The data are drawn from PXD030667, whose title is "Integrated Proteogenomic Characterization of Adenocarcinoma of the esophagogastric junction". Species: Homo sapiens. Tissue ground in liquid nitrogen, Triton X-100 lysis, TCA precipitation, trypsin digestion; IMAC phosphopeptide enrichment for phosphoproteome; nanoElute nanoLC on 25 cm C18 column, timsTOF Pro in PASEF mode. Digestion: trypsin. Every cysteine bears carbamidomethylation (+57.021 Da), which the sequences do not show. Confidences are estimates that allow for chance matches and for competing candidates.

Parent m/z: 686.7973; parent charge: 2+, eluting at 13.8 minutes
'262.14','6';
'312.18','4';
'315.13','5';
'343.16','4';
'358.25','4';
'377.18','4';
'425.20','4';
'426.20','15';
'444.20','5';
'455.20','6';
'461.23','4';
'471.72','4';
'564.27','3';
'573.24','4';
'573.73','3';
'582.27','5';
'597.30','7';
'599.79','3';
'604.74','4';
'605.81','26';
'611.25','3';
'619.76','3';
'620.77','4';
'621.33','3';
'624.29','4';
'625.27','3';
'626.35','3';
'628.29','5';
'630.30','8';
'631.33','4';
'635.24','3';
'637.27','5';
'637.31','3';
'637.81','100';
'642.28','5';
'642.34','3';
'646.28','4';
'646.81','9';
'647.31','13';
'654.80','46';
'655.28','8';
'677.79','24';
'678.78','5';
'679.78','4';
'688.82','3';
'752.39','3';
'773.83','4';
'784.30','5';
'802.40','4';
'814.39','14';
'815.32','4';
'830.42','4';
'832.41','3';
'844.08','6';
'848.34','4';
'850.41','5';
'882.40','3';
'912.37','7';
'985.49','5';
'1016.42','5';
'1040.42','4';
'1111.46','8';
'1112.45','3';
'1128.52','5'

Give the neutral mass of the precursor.
Subtract 1.00728 from the m/z and multiply the result by 2: 1371.580 Da.

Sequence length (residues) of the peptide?
A total of 11 residues.

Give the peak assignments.
262.14 y2, 461.23 y4, 1016.42 y8, 784.30 b6, 912.37 b7, 1040.42 b8, 1111.46 b9, 426.20 b4-H3PO4, 573.24 b5-H3PO4, 814.39 b7-H3PO4, 471.72 b8-H3PO4++, 1128.52 b10-H3PO4, 604.74 b10-H2O++, 637.81 parent-H3PO4++, 654.80 parent-CH4SO++, 677.79 parent-H2O++

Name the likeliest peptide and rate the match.
RAES[Phospho]M[Oxidation]LQQADK (99%)